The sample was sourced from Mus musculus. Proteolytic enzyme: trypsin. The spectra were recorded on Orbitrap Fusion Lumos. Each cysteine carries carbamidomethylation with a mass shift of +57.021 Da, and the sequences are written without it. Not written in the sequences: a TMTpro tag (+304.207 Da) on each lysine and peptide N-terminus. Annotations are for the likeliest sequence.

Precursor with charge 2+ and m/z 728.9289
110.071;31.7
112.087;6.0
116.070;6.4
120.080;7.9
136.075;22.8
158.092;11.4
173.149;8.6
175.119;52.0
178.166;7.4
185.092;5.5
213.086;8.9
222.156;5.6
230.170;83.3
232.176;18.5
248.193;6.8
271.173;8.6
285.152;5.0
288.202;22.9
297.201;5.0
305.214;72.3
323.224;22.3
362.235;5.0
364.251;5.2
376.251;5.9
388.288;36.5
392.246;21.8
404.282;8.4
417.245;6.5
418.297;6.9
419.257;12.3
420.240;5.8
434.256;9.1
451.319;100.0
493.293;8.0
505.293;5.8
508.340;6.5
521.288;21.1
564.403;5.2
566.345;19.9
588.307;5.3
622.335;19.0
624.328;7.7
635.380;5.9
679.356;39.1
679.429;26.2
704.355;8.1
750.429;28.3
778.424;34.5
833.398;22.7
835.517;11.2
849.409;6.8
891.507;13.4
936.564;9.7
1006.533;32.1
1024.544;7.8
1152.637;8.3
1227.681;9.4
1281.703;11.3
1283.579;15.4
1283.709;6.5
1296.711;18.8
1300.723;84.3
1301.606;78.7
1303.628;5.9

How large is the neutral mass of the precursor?
1455.843 Da = 2 × (m/z − 1.00728).

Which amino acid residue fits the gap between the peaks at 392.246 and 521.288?
Spacing 129.042 -> glutamate (E), residue mass 129.043.

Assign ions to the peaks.
| m/z | ion |
|---|---|
| 451.319 | y1 +K |
| 566.345 | y2 +D |
| 679.429 | y3 +L |
| 835.517 | y5 +GV |
| 936.564 | y6 +T |
| 392.246 | b1 +S |
| 521.288 | b2 +E |
| 622.335 | b3 +T |
| 679.356 | b4 +G |
| 778.424 | b5 +V |
| 891.507 | b6 +L |
| 1006.533 | b7 +D |
| 364.251 | a1 |
| 493.293 | a2 |
| 750.429 | a5 |
| 305.214 | intact tag |

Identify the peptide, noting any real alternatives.
SETGVLDK (confident)

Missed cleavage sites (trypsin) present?
No, none.

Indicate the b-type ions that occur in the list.
b1, b2, b3, b4, b5, b6 and b7.

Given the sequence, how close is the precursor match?
The calculated m/z equals 728.9288; accordingly, the error equals +0.2 ppm.